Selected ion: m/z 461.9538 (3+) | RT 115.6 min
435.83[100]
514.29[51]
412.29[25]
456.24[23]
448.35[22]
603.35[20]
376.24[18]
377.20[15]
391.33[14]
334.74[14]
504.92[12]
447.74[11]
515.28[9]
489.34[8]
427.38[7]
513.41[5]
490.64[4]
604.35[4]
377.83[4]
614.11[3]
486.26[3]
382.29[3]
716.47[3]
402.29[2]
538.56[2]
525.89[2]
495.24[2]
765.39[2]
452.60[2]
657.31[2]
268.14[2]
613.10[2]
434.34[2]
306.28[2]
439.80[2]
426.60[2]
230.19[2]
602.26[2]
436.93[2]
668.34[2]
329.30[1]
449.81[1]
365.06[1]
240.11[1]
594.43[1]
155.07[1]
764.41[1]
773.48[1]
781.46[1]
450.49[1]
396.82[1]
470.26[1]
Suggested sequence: (tmt)-FHPGINLK(tmt)
Chance of being right: 99%
Modified residues: a TMT 6/10/11-plex tag on the N-terminus and a TMT 6/10/11-plex tag on K8
Formula: C60[13C]8H108N14[15N]2O14
Monoisotopic mass: 1382.8440 Da
Precursor mass error: -3.2 ppm
Explained intensity: 72%
Bond coverage: 5 of 7
Protein: Dimethylglycine dehydrogenase, mitochondrial (Dmgdh, Q63342)
Residues: 92-99
Taxon: Rattus norvegicus
Observed mass: 1382.840 Da
Cleavage: one end was not made by the enzyme
Peak assignments:
334.74  b_4++
376.24  y_1
382.29  b_5-H2O++
391.33  b_5++
435.83  y_6++
448.35  b_6++
456.24  p-H2O+++
486.26  a_2
489.34  y_2
504.92  b_7++
514.29  b_2
515.28  b_2 M+1
603.35  y_3
604.35  y_3 M+1
716.47  y_4

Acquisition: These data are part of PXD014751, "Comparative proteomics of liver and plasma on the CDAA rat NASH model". Source organism: Rattus norvegicus. Sample conditions: strain: Han Wistar (RjHan:WI); time: 12 weeks on diet; diet: CDAA and CSAA animals mixed in one TMT plex. Digested with trypsin. Recorded with CID fragmentation (instrument: Orbitrap Fusion Lumos). Fragments were measured at unit resolution, so match them within 0.5 m/z.